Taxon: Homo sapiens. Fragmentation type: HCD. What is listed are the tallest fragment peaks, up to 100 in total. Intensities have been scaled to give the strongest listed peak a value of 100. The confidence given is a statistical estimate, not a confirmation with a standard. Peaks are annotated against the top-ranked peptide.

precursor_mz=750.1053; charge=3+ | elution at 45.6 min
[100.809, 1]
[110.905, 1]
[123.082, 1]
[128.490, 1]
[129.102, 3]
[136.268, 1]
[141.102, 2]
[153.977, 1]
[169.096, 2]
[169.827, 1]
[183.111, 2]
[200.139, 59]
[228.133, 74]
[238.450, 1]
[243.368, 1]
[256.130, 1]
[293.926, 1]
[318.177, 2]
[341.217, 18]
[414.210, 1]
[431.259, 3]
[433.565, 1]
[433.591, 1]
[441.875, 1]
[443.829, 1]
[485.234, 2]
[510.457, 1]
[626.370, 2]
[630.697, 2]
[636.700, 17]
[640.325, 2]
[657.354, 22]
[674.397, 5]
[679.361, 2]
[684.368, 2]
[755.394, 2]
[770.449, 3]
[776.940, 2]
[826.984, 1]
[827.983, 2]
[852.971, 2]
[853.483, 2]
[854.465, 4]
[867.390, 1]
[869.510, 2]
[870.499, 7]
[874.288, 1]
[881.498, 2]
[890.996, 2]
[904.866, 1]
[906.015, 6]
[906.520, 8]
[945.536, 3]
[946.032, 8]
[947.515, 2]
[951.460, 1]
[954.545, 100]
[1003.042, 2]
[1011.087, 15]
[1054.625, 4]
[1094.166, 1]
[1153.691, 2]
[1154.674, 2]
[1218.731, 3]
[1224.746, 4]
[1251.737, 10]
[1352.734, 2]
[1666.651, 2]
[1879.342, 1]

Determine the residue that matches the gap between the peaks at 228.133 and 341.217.
Measured gap 113.084 versus residue mass 113.084: a match to leucine or isoleucine (L/I).

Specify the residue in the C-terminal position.
K, that is, lysine.

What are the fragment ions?
m/z 318.177: y3
m/z 431.259: y4
m/z 657.354: y6
m/z 869.510: y8
m/z 1054.625: y10
m/z 1153.691: y11
m/z 826.984: y17^2
m/z 870.499: y18^2
m/z 906.015: y19^2
m/z 954.545: y20^2
m/z 636.700: y20^3
m/z 1011.087: y21^2
m/z 674.397: y21^3
m/z 228.133: b2
m/z 341.217: b3
m/z 129.102: y1-H2O
m/z 640.325: y6-NH3
m/z 945.536: y20-H2O^2
m/z 946.032: y20-NH3^2
m/z 200.139: a2
m/z 141.102: int. PA-CO
m/z 169.096: int. PA
m/z 256.130: int. PAS
m/z 485.234: int. PASTGA
m/z 906.520: y19^2 M+1

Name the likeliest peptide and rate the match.
NIIPASTGAAKAVGKVIPELNGK
Reliability: high